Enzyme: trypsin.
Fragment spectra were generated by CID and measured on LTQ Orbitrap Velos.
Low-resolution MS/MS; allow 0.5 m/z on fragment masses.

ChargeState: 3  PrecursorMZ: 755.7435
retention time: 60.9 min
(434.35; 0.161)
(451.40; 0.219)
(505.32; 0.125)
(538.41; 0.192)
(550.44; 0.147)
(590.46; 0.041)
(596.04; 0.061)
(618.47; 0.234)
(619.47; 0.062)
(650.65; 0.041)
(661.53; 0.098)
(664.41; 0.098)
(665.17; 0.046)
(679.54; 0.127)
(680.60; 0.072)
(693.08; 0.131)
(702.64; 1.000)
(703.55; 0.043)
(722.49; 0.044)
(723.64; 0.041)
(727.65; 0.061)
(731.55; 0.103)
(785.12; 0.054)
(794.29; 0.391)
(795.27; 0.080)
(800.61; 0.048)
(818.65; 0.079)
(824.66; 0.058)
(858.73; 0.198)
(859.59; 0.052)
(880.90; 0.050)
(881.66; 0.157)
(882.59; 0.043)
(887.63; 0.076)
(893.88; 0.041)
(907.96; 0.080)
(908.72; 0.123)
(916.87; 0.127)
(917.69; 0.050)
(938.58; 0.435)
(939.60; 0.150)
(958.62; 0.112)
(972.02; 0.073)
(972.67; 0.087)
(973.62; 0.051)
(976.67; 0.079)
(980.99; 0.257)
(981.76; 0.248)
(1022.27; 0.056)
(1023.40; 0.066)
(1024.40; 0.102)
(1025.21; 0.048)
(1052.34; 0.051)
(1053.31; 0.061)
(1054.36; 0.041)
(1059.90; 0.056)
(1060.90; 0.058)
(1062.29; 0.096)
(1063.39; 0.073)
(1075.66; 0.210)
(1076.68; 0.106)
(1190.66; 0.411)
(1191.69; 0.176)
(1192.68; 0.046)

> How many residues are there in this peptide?
Its length is 16 residues.

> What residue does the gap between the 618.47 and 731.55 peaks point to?
The interval measures 113.08 and matches leucine or isoleucine (L/I), residue mass 113.08.

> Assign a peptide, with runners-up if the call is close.
[+304.2054]-EALLSSAVDHGSDEVK[+304.2054] - firm

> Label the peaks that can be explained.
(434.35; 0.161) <b1>
(451.40; 0.219) <y1>
(505.32; 0.125) <b2>
(538.41; 0.192) <b8^2 or y7^2>
(550.44; 0.147) <y2>
(590.46; 0.041) <a3>
(596.04; 0.061) <?>
(618.47; 0.234) <b3>
(619.47; 0.062) <b3 iso1>
(650.65; 0.041) <?>
(661.53; 0.098) <y3-H2O>
(664.41; 0.098) <b10^2>
(665.17; 0.046) <?>
(679.54; 0.127) <y3>
(680.60; 0.072) <y3 iso1>
(693.08; 0.131) <b11^2>
(702.64; 1.000) <?>
(703.55; 0.043) <?>
(722.49; 0.044) <?>
(723.64; 0.041) <?>
(727.65; 0.061) <?>
(731.55; 0.103) <b4>
(785.12; 0.054) <?>
(794.29; 0.391) <b13^2>
(795.27; 0.080) <?>
(800.61; 0.048) <b5-H2O>
(818.65; 0.079) <b5>
(824.66; 0.058) <y13^2>
(858.73; 0.198) <b14^2>
(859.59; 0.052) <?>
(880.90; 0.050) <?>
(881.66; 0.157) <?>
(882.59; 0.043) <?>
(887.63; 0.076) <b6-H2O>
(893.88; 0.041) <?>
(907.96; 0.080) <?>
(908.72; 0.123) <?>
(916.87; 0.127) <y15^2>
(917.69; 0.050) <?>
(938.58; 0.435) <y6>
(939.60; 0.150) <y6 iso1>
(958.62; 0.112) <b7-H2O>
(972.02; 0.073) <?>
(972.67; 0.087) <?>
(973.62; 0.051) <?>
(976.67; 0.079) <b7>
(980.99; 0.257) <?>
(981.76; 0.248) <?>
(1022.27; 0.056) <?>
(1023.40; 0.066) <?>
(1024.40; 0.102) <?>
(1025.21; 0.048) <?>
(1052.34; 0.051) <?>
(1053.31; 0.061) <?>
(1054.36; 0.041) <?>
(1059.90; 0.056) <?>
(1060.90; 0.058) <?>
(1062.29; 0.096) <?>
(1063.39; 0.073) <?>
(1075.66; 0.210) <y7 or b8>
(1076.68; 0.106) <?>
(1190.66; 0.411) <y8>
(1191.69; 0.176) <y8 iso1>
(1192.68; 0.046) <?>

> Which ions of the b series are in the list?
b1, b2, b3, b4, b5, b7, b10, b11, b13 and b14.

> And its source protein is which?
T-complex protein 1 subunit beta (Cct2, Q5XIM9, Rattus norvegicus), residues 139 to 154.